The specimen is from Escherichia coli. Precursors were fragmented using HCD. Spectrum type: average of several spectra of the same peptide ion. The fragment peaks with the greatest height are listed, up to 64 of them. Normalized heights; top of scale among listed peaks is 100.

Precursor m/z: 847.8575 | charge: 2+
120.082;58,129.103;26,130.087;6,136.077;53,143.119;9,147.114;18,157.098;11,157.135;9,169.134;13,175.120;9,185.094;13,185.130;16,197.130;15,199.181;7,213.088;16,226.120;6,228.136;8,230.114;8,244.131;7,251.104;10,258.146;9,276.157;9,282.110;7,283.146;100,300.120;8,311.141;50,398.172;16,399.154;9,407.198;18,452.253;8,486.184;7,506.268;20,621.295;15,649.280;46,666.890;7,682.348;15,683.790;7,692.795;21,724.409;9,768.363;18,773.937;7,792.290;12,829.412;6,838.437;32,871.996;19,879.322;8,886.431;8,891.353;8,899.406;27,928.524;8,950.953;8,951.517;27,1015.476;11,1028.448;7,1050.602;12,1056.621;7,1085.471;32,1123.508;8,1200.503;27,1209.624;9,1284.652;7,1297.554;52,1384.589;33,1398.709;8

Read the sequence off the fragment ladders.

Precursor at m/z 847.8575 and 2+, hence neutral mass 1693.700 Da.

Start at 19.018 (water plus a proton) and follow the y series from the C-terminus:
y1 147.114: +128.096 = K
y2 276.157: +129.043 = E
y3 407.198: +131.041 = M
y4 506.268: +99.070 = V
y5 621.295: +115.027 = D
y6 768.363: +147.068 = F
y7 899.406: +131.043 = M
y8 1028.448: +129.042 = E
y9 1085.471: +57.023 = G
y10 1200.503: +115.032 = D
y11 1297.554: +97.051 = P
y12 1384.589: +87.035 = S
Intact peptide (MH+) less the final y ion: 310.12 = possibly F + Y, or M(+15.99) + Y

The b ions, taken from the N-terminus, build up from a proton (1.007):
b2 311.141: +310.134 = possibly F + Y
b3 398.172: +87.031 = S

What the steps support is {310.134}SPDGEMFDVMEK; they leave the rest open.

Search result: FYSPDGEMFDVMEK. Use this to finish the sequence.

FY weighs 310.132, for the gap of 310.134.
The peptide's calculated mass is 1693.700 Da.

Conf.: firm
Matched peaks: 120.082 -> immonium F, 129.103 -> y1-H2O, 130.087 -> y1-NH3, 136.077 -> immonium Y, 147.114 -> y1, 157.098 -> internal SP-CO, 185.094 -> internal SP, 213.088 -> internal PD, 251.104 -> internal YS, 258.146 -> y2-H2O, 276.157 -> y2, 282.110 -> internal SPD-H2O, 283.146 -> a2, 300.120 -> internal SPD, 311.141 -> b2, 398.172 -> b3, 399.154 -> internal PDGE, 407.198 -> y3, 506.268 -> y4, 621.295 -> y5, 649.280 -> y11²⁺, 683.790 -> y12-H2O²⁺, 692.795 -> y12²⁺, 768.363 -> y6, 899.406 -> y7, 1028.448 -> y8, 1085.471 -> y9, 1200.503 -> y10, 1297.554 -> y11, 1384.589 -> y12